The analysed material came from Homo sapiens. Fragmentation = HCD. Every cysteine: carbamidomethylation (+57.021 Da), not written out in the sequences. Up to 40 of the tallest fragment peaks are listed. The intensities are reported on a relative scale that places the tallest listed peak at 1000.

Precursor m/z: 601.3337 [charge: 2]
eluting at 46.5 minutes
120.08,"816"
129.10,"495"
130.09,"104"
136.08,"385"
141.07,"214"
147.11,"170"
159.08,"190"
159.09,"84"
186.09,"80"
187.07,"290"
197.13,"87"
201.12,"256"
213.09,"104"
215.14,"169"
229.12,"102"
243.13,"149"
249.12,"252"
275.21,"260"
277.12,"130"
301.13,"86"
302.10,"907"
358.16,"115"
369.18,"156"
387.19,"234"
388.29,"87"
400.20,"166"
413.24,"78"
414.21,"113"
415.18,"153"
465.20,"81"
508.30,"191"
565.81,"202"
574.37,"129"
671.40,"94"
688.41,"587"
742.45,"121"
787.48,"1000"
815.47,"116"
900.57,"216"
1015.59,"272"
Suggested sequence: ADDIVNWLKK, 99%
Precursor error: +2.1 ppm
Bond coverage: 9 of 9
Protein: Protein disulfide-isomerase (P4HB, P07237)
Protein positions: 122-131
Organism: Homo sapiens
Assigned peaks: y1-18 (129.10), y1-17 (130.09), y1 (147.11), a2 (159.08), immonium W (159.09), b2 (187.07), internal DI-28 (201.12), internal DI (229.12), y2 (275.21), internal NW (301.13), b3 (302.10), a4 (387.19), y3 (388.29), internal VNW (400.20), internal NWL (414.21), b4 (415.18), y8(2+) (508.30), y9(2+) (565.81), y4 (574.37), y5 (688.41), y6 (787.48), y7 (900.57), y8 (1015.59)